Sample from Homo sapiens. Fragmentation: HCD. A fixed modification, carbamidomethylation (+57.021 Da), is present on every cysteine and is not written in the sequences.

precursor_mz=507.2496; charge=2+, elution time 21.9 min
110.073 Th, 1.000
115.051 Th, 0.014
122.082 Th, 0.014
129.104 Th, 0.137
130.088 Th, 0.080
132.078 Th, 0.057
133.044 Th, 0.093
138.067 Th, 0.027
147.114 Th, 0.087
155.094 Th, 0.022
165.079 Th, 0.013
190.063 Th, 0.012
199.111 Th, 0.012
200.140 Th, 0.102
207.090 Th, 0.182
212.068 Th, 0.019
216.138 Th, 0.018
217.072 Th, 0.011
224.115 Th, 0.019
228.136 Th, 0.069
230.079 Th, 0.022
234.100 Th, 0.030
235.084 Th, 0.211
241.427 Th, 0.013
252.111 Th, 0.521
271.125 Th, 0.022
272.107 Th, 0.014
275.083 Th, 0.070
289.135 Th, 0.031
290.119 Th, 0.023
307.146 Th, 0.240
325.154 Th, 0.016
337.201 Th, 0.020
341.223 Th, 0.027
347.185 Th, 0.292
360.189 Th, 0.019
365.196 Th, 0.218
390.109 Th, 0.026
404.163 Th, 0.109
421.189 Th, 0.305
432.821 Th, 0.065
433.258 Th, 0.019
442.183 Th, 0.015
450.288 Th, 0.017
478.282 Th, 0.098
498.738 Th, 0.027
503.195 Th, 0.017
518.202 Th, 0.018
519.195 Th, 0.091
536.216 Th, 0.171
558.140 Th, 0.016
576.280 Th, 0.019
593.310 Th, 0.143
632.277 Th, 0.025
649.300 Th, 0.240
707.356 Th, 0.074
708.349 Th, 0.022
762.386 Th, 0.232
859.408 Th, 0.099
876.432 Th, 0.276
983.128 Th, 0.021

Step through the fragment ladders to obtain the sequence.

Taking the precursor at m/z 507.2496 with its charge of 2+, we get a neutral mass of 1012.485 Da.

Reading from the C-terminal end, the y series starts at water plus a proton (19.018):
y1 147.114: +128.096 = K
y2 307.146: +160.032 = C(+57.02)
y3 421.189: +114.043 = N
y4 536.216: +115.027 = D
y5 649.300: +113.084 = L/I
y6 762.386: +113.086 = L/I
y7 876.432: +114.046 = N
Remainder from the last y ion to MH+: 137.06 = H

b ions, from the N-terminus, starting at a proton (1.007):
b2 252.111: +251.104 = a gap consistent with H + N
b3 365.196: +113.085 = L/I
b4 478.282: +113.086 = L/I
b5 593.310: +115.028 = D
b6 707.356: +114.046 = N
Remaining mass between the last b ion and MH+ - H2O: 288.13 = a gap consistent with C(+57.02) + K

HNIIDNCK is the matched peptide, and its calculated mass is 1012.476 Da. Caveat: nothing in these steps tells L from I.

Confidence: 99%
Assigned peaks: 110.07 = Imm-H, 129.10 = y1-H2O, 130.09 = y1-NH3, 133.04 = Imm-C(cam), 147.11 = y1, 200.14 = int(NI-CO), 224.12 = a2, 228.14 = int(NI), 230.08 = int(DN), 234.10 = b2-H2O, 235.08 = b2-NH3, 252.11 = b2, 275.08 = int(NC), 289.14 = y2-H2O, 290.12 = y2-NH3, 307.15 = y2, 325.15 = y5^2, 337.20 = a3, 341.22 = int(NII), 347.19 = b3-H2O, 365.20 = b3, 390.11 = int(DNC), 404.16 = y3-NH3, 421.19 = y3, 450.29 = a4, 478.28 = b4, 498.74 = precursor-NH3^2, 503.20 = int(IDNC), 518.20 = y4-H2O, 519.20 = y4-NH3, 536.22 = y4, 576.28 = b5-NH3, 593.31 = b5, 632.28 = y5-NH3, 649.30 = y5, 707.36 = b6, 762.39 = y6, 859.41 = y7-NH3, 876.43 = y7